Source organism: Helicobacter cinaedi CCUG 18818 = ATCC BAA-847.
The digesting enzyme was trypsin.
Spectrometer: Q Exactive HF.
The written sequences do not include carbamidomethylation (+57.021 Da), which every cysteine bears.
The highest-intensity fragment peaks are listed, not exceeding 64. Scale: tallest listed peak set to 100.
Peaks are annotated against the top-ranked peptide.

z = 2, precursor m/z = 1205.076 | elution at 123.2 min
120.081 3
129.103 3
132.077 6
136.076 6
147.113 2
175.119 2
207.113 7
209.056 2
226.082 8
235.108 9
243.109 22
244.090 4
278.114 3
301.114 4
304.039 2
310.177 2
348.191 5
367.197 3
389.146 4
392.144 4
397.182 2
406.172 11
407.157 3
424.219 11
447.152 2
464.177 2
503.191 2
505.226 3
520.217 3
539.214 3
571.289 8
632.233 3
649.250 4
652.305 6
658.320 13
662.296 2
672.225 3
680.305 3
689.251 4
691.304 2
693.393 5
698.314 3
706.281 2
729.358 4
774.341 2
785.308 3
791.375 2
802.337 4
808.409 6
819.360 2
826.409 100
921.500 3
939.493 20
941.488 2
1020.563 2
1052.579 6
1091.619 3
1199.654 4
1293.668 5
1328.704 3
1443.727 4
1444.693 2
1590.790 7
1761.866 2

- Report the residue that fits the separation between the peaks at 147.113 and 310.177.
  Gap of 163.064 observed, consistent with residue mass 163.063 for tyrosine (Y).

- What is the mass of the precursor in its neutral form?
  2408.137 Da, i.e. (m/z − 1.00728) × 2.

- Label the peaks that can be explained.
  826.409 y8; 243.109 b2; 939.493 y9; 658.320 y6; 424.219 y4; 406.172 b3; 235.108 int(SF); 226.082 b2-NH3; 571.289 y5; 1590.790 y14; 207.113 int(SF-CO); 136.076 imm Y; 1052.579 y10; 689.251 b6-NH3; 802.337 b7-NH3; 1443.727 y13; 392.144 int(FDE); 301.114 int(NEG); 389.146 b3-NH3; 729.358 y7; 1199.654 y11; 539.214 int(FDEF); 278.114 int(YN); 407.157 int(YNE); 120.081 imm F; 367.197 y3; 129.103 y1-H2O; 505.226 int(IFDE); 632.233 b5-NH3; 520.217 b4; 147.113 y1; 706.281 b6; 464.177 int(YNEG); 310.177 y2; 819.360 b7; 503.191 b4-NH3

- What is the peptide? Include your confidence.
  NQYNEGIFDEFIIPASFGGYK
ID confidence: 0.99

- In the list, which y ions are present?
  y1, y2, y3, y4, y5, y6, y7, y8, y9, y10, y11, y13 and y14.

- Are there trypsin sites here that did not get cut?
  None were missed.

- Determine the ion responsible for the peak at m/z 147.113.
  The ion y1 accounts for m/z 147.113: the last residue (K), charge 1+.